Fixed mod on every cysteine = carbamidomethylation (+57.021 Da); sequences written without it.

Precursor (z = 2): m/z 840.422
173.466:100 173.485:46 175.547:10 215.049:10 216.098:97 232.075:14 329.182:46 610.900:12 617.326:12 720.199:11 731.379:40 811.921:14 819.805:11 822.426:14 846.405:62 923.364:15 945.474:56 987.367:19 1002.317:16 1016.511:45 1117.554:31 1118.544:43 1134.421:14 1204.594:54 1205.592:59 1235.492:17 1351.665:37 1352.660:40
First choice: SQIFSTAVDNQNTVR, 99%
Modifications: none
Calculated monoisotopic mass: 1678.8275 Da
Share of listed intensity explained: 60%
Cleavages seen: 8 of 14
From protein: Endoplasmic reticulum chaperone BIP (bip1, B6JWL3)
Residues: 453-467
Neutral mass: 1678.829 Da
Residues whose order the peaks leave open: S1-Q2, N10-R15
Peak labels: 731.379 -> y6 | 846.405 -> y7 | 945.474 -> y8 | 1016.511 -> y9 | 1117.554 -> y10 | 1204.594 -> y11 | 1351.665 -> y12 | 216.098 -> b2 | 329.182 -> b3 | 1205.592 -> y11+i | 1352.660 -> y12+i

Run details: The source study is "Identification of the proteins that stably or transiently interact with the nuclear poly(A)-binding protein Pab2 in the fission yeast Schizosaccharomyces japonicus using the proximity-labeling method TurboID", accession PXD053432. Material from Schizosaccharomyces japonicus was analysed. The study asks which proteins stably or transiently associate with the nuclear poly(A)-binding protein Pab2 in fission yeast Schizosaccharomyces japonicus, as part of work on Pab2's role in centromeric heterochromatin. Biotinylated proteins from a strain expressing Pab2-TurboID were compared with those from the untagged parental strain. The sample: material: vegetative cells; genotype: Pab2-TurboID fusion; treatment: bait: Pab2-TurboID proximity labeling; extract: streptavidin enrichment of biotinylated proteins. Cleaved with trypsin. Precursors were fragmented using HCD; instrument: Orbitrap Fusion.